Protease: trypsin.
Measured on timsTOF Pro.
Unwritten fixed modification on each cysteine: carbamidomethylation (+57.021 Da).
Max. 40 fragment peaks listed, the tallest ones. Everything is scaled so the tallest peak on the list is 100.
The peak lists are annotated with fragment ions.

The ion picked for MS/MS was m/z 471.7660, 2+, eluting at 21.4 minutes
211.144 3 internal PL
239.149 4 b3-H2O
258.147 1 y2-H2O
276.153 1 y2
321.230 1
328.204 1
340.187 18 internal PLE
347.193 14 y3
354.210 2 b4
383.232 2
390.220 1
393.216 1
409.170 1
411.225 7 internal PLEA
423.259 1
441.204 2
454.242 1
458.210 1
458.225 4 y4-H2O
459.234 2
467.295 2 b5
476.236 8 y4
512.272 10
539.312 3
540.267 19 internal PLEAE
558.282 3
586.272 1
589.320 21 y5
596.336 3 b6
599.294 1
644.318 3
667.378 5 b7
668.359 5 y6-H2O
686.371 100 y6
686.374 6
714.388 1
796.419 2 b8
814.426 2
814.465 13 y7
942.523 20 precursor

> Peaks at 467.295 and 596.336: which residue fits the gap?
Peak-to-peak difference 129.041; matches glutamate (E), residue mass 129.043.

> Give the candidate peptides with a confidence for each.
GAKPLEAEK
Conf.: 0.99

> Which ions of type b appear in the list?
b4, b5, b6, b7 and b8.

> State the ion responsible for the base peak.
It is y6 at m/z 686.371: the last 6 residues (PLEAEK), charge 1+.

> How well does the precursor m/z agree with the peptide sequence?
Using the theoretical m/z of 471.7664, one obtains an error of -0.8 ppm.